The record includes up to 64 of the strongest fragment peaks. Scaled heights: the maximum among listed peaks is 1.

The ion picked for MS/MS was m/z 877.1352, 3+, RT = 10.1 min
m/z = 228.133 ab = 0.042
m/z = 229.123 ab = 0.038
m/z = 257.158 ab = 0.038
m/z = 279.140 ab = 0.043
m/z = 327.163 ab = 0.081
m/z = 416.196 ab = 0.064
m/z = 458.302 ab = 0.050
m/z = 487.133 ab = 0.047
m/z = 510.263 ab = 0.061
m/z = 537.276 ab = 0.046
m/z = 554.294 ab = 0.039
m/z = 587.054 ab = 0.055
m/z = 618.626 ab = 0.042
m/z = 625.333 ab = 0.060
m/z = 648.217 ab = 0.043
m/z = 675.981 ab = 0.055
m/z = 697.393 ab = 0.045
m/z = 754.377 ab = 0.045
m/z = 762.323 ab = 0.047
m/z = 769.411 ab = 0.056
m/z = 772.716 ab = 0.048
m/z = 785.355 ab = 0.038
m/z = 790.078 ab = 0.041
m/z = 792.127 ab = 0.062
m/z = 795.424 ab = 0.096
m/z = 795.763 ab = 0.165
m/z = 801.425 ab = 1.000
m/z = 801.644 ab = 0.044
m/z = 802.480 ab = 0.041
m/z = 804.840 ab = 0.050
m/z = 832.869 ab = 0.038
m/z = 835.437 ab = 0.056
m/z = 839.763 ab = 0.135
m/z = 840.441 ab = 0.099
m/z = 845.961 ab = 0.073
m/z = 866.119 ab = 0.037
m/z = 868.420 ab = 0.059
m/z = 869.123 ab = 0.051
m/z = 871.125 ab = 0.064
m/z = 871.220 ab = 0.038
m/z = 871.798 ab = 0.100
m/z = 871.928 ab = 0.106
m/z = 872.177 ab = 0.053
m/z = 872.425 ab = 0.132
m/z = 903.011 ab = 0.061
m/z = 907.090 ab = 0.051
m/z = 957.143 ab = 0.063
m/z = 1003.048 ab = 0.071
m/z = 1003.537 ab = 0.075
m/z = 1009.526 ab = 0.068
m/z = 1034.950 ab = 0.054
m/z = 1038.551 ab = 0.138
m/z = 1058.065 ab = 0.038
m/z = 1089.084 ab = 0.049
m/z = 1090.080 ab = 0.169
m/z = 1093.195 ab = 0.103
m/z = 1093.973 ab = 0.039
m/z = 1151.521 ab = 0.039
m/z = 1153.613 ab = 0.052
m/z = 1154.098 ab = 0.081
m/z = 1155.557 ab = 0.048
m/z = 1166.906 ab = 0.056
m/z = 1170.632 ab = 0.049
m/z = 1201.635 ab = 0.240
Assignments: 228.13: b2; 537.28: b5-NH3; 554.29: b5; 625.33: b6; 795.42: y14(2+); 801.43: y22(3+); 845.96: y15(2+); 871.13: precursor-H2O(3+); 1003.05: y18(2+); 1038.55: y19(2+); 1089.08: y20(2+); 1201.64: y22(2+)
Putative peptide: LNPQTANSLTASVSDIAEYLRPIR
Probability: 0.90
Monoisotopic mass: 2628.3871 Da; Mass error: -1.3 ppm; Matched intensity: 37%; Backbone bonds with an ion: 6 of 23; Neutral mass: 2628.384 Da

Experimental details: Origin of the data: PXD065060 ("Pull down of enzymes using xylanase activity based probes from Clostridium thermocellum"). Source organism: Acetivibrio thermocellus DSM 2360. Experimental condition: strain: DSM 2360; material: secretome; medium: MTC medium with cellobiose; treatment: vehicle (DMSO). For digestion, trypsin was used. Instrument used: timsTOF HT.